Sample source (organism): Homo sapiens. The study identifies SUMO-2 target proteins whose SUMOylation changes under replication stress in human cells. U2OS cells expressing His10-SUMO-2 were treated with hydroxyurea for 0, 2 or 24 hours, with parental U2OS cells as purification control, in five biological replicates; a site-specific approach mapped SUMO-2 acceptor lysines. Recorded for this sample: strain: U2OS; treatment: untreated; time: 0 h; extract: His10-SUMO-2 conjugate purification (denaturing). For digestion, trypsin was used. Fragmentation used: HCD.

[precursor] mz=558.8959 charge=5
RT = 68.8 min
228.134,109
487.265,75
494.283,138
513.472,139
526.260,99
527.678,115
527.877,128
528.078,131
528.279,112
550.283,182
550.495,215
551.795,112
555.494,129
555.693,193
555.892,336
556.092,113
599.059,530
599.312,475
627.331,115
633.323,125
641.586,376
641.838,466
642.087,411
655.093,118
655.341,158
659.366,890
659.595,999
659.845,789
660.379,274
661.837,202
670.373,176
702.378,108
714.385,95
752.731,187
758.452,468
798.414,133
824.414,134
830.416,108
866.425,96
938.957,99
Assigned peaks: 228.134 (b2+), 494.283 (y9++), 513.472 (y23^5), 527.678 (y24^5), 527.877 (y24^5 M+1), 528.078 (y24^5 M+2), 528.279 (y24^5 M+3), 551.795 (y10++), 555.494 (p-NH3^5), 555.693 (p-NH3^5 M+1), 555.892 (p-NH3^5 M+2), 556.092 (p-NH3^5 M+3), 633.323 (y11++), 661.837 (y12++), 714.385 (y19+++), 752.731 (y20+++), 758.452 (y7+), 798.414 (y21+++)
What it could be:
1. (carb)-LAGLHDAILRMPHGYDTQVGERGLK (prob. 90%)
Modified residues: carbamylation on the N-terminus
Formula: C121H196N38O36S
Precursor mass error: +1.3 ppm
Explained intensity: 30%
Protein's organism: Homo sapiens
Measured neutral mass: 2789.443 Da
Order taken from the database: G3-L4, A7-H13, T17-Q18, V19-K25